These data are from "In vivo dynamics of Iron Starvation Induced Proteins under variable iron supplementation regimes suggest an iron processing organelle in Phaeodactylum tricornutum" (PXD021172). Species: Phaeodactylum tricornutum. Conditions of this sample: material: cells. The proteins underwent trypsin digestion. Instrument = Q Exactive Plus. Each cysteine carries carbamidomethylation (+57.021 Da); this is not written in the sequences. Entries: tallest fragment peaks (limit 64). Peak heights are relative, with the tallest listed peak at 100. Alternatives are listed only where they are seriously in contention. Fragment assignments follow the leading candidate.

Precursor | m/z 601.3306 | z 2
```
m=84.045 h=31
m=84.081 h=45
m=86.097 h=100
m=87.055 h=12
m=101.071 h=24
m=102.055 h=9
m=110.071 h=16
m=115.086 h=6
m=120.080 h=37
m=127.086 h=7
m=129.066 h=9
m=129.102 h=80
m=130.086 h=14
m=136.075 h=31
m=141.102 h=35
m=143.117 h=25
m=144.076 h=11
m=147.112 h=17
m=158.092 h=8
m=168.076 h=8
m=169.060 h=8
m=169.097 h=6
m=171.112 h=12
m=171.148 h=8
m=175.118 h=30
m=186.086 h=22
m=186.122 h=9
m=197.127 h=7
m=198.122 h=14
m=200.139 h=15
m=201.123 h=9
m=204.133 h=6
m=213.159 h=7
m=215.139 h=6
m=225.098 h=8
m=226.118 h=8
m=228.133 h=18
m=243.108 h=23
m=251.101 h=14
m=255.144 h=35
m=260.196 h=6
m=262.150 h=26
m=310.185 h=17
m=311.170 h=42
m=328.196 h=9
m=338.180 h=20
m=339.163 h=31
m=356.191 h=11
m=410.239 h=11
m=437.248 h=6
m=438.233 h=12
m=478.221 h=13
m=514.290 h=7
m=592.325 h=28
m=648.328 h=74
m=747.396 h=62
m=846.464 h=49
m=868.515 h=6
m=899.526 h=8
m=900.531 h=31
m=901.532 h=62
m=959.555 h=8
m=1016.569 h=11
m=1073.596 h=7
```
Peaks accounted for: y1 +R at 175.118, y2 +S at 262.150, y4 +SE at 478.221, y6 +GI at 648.328, y7 +V at 747.396, y8 +V at 846.464, y9 +I at 959.555, y10 +G at 1016.569, y11 +G at 1073.596, b2 +QG at 186.086, b3 +G at 243.108, b4 +I at 356.191, b2-H2O at 168.076, b2-NH3 at 169.060, b3-H2O at 225.098, b4-H2O at 338.180, b4-NH3 at 339.163, b5-H2O at 437.248, b5-NH3 at 438.233, a1 at 101.071, a2 at 158.092, a4 at 328.196, p-H2O²⁺ at 592.325, internal-GI-CO at 143.117, internal-GI at 171.112, internal-IS at 201.123, internal-IV at 213.159, internal-GGI at 228.133, imm(E-H2O) at 84.045, imm(L/I) at 86.097, imm(E) at 102.055
Ranking:
#1 QGGIVVGISESR 99%
Molecular formula: C50H88N16O18
Monoisotopic mass: 1200.6463 Da
Error: +0.3 ppm
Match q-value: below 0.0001
From protein: Small ribosomal subunit protein mS29 (PTTT1_LOCUS7219, A0A8J9WZL6)
Location: 533-544
Species: Phaeodactylum tricornutum
Neutral mass: 1200.647 Da